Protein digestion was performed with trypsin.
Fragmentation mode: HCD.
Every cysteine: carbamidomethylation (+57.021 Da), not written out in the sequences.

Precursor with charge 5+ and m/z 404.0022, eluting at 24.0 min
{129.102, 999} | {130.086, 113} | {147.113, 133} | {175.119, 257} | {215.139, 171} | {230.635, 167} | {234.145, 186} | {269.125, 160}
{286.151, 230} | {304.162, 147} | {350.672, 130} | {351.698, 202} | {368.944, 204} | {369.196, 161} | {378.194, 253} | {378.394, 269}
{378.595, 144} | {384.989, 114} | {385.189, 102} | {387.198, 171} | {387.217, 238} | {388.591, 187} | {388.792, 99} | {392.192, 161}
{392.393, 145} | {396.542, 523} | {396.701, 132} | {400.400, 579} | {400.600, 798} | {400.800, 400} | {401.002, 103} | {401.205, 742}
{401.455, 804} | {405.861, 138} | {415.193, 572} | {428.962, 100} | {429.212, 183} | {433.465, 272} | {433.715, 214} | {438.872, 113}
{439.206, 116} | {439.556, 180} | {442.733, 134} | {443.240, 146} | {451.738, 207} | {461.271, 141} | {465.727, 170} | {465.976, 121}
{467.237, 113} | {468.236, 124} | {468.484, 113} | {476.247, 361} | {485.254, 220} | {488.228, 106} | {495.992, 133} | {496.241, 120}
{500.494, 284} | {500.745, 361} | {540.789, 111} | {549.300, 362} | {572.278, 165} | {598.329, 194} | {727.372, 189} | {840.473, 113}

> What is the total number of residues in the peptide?
15 amino acid residues.

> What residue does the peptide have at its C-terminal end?
Arginine, written R.

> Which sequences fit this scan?
EREEREEREALERER (near certain)

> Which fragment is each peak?
175.119: y1, 230.635: y3++, 269.125: b2-NH3, 286.151: b2, 304.162: y2, 350.672: b5++, 351.698: y5++, 378.194: y14^5, 378.394: y14^5 isotope, 378.595: y14^5 2nd isotope, 387.198: a3, 387.217: y6++, 396.542: y9+++, 400.400: precursor-H2O^5, 400.600: precursor-NH3^5, 400.800: precursor-NH3^5 isotope, 401.002: precursor-NH3^5 2nd isotope, 415.193: b3, 438.872: b10+++, 439.206: b10+++ isotope, 439.556: y10+++, 442.733: y7-H2O++, 443.240: y3-NH3, 451.738: y7++, 572.278: y4-NH3